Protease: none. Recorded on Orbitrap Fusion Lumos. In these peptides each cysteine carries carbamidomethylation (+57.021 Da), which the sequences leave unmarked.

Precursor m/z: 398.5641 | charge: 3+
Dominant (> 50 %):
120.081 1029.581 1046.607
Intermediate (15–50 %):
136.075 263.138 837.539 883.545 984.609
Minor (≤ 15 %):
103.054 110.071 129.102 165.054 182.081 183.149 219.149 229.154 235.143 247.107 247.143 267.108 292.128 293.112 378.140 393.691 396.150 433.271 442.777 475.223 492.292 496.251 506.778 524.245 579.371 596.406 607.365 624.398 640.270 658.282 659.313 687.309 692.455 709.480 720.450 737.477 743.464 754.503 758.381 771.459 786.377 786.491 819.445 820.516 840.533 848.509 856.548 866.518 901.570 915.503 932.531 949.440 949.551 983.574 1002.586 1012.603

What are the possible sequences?
FPIRRTLQY, probability 99%

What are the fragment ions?
182.081: y1 | 949.551: y7 | 1046.607: y8 | 771.459: b6 | 442.777: b7++ | 1012.603: b8 | 292.128: y2-H2O | 293.112: y2-NH3 | 819.445: y6-NH3 | 932.531: y7-NH3 | 1029.581: y8-NH3 | 743.464: a6 | 984.609: a8 | 737.477: int. PIRRTL | 120.081: imm(F) | 136.075: imm(Y)

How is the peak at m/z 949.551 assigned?
The peak at m/z 949.551 is assigned to y7, which represents the last 7 residues (IRRTLQY), charge 1+.

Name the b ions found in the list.
b6, b7 and b8.